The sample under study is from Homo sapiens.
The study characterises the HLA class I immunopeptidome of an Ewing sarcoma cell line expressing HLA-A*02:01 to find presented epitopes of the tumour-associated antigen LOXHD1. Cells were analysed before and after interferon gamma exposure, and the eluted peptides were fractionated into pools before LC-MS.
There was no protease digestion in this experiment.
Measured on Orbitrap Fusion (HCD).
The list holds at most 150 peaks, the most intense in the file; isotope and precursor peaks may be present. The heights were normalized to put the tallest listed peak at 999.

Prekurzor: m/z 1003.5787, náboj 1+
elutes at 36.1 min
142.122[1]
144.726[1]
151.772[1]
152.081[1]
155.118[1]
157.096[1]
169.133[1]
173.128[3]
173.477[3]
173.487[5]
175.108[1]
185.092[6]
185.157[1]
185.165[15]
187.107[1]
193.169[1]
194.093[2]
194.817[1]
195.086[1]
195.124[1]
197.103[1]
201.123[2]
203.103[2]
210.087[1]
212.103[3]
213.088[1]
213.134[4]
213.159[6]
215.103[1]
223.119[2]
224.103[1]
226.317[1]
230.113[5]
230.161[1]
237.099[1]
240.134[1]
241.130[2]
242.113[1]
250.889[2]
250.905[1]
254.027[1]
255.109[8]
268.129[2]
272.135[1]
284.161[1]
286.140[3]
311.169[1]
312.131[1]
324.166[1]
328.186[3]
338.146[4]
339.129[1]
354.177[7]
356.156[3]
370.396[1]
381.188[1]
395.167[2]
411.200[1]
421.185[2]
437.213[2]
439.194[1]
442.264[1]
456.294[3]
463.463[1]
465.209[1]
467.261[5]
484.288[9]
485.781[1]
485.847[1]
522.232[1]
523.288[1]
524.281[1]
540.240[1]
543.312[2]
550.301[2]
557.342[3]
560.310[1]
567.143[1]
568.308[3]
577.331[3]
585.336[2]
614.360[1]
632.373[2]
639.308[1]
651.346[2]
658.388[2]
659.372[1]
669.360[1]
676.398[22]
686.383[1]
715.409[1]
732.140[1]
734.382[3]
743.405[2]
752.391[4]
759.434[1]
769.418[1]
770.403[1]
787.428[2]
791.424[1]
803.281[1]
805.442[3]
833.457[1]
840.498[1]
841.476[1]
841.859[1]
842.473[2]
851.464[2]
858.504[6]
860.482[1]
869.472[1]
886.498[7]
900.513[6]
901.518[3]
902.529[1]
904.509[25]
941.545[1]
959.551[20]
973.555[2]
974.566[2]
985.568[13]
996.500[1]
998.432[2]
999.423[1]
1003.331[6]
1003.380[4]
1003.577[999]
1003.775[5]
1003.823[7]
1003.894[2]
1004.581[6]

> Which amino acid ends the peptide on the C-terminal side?
V, valine.

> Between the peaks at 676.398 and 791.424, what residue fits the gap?
Here the gap is 115.026, a match for aspartate (D) with its residue mass of 115.027.

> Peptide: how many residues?
It has 9 residues.

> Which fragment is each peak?
676.40 = y6 | 791.42 = y7 | 213.16 = b2 | 328.19 = b3 | 484.29 = b4 | 585.34 = b5 | 686.38 = b6 | 787.43 = b7 | 886.50 = b8 | 658.39 = y6-H2O | 659.37 = y6-NH3 | 467.26 = b4-NH3 | 568.31 = b5-NH3 | 669.36 = b6-NH3 | 769.42 = b7-H2O | 770.40 = b7-NH3 | 869.47 = b8-NH3 | 185.17 = a2 | 456.29 = a4 | 557.34 = a5 | 759.43 = a7 | 858.50 = a8 | 985.57 = precursor-H2O | 1003.58 = precursor

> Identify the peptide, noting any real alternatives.
  IVDRTTTVV [98%]

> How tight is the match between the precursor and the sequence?
From the calculated m/z, 1003.5782, an error of +0.5 ppm follows.